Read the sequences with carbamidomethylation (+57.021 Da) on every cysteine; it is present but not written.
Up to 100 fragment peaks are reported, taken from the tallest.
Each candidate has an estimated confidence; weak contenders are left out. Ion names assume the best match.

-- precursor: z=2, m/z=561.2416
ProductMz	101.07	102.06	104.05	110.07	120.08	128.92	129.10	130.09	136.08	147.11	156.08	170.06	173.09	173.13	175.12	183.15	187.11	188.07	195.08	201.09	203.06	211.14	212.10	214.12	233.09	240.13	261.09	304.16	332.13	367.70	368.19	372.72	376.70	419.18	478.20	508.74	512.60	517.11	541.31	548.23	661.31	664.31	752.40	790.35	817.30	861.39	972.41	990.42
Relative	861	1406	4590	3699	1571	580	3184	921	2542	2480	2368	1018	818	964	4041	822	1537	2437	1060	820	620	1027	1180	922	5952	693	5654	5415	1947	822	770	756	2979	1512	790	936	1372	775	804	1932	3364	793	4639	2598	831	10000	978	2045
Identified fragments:
  175.12 y1
  304.16 y2
  419.18 y3
  548.23 y4
  661.31 y5
  790.35 y6
  861.39 y7
  990.42 y8
  261.09 b2
  332.13 b3
  972.41 y8-H2O
  233.09 a2
  173.09 int(EA-CO)
  201.09 int(EA)
  102.06 immonium E
  104.05 immonium M
Proposed peptide: MEAELEDER (prob. 99%)
PTMs: none
Molecular formula: C44H72N12O20S
Calculated monoisotopic mass: 1120.4707 Da
Error: -1.8 ppm
Matched intensity: 53%
Protein: Myosin-9 (MYH9, P35579)
Protein positions: 1594-1602
Organism: Homo sapiens
Observed mass: 1120.469 Da
Termini: one end was not made by the enzyme
Order not shown by the fragments: none

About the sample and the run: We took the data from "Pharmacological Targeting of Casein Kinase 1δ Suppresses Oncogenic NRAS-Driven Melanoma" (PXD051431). The biological material was derived from Homo sapiens. The sample: material: cells; treatment: bait: FLAG-S-USP46; extract: tandem affinity purification (anti-FLAG then S-protein). Digest: trypsin. For these measurements the instrument was Q Exactive and fragmentation was done by HCD.